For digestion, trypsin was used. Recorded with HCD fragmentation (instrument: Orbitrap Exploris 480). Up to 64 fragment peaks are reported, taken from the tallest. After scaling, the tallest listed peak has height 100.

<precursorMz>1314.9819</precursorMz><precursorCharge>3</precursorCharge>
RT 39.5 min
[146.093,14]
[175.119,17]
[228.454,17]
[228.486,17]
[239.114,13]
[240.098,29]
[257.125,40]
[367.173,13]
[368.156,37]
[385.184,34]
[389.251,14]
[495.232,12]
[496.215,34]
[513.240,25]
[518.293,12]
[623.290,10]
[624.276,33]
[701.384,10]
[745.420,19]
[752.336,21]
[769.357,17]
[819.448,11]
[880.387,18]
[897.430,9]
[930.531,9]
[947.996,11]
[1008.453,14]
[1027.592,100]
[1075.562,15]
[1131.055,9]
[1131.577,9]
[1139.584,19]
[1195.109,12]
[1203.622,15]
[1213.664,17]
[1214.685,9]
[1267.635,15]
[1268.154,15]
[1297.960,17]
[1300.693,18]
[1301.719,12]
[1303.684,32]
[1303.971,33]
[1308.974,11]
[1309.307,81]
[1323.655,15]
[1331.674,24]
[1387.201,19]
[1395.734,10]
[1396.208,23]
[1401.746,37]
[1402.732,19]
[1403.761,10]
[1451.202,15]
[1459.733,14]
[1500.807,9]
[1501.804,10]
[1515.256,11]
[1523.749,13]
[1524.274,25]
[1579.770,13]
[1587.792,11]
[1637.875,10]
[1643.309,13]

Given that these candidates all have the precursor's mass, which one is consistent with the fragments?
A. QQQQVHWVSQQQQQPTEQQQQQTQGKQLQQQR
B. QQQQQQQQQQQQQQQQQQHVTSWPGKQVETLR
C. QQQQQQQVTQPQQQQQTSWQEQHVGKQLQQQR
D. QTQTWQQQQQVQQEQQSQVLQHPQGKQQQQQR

Result: B, QQQQQQQQQQQQQQQQQQHVTSWPGKQVETLR. A count of matched b and y ions gives 4 for A, 26 for B, 8 for C and 1 for D.

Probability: 0.99
Peak annotations: 175.119 -> y1+; 239.114 -> b2-H2O+; 240.098 -> b2-NH3+; 257.125 -> b2+; 367.173 -> b3-H2O+; 368.156 -> b3-NH3+; 385.184 -> b3+; 389.251 -> y3+; 495.232 -> b4-H2O+; 496.215 -> b4-NH3+; 513.240 -> b4+; 518.293 -> y4+; 623.290 -> b5-H2O+; 624.276 -> b5-NH3+; 701.384 -> y12++; 745.420 -> y6+; 752.336 -> b6-NH3+; 769.357 -> b6+; 819.448 -> y14++; 880.387 -> b7-NH3+; 897.430 -> b7+; 930.531 -> y8+; 1008.453 -> b8-NH3+; 1027.592 -> y9+; 1075.562 -> y18++; 1131.055 -> y19-NH3++; 1139.584 -> y19++; 1195.109 -> y20-NH3++; 1203.622 -> y20++; 1213.664 -> y10+; 1267.635 -> y21++; 1300.693 -> y11+; 1308.974 -> precursor-H2O+++; 1309.307 -> precursor-NH3+++; 1331.674 -> y22++; 1387.201 -> y23-NH3++; 1401.746 -> y12+; 1451.202 -> y24-NH3++; 1459.733 -> y24++; 1500.807 -> y13+; 1501.804 -> y13+ isotope; 1515.256 -> y25-NH3++; 1523.749 -> y25++; 1587.792 -> y26++; 1637.875 -> y14+; 1643.309 -> y27-NH3++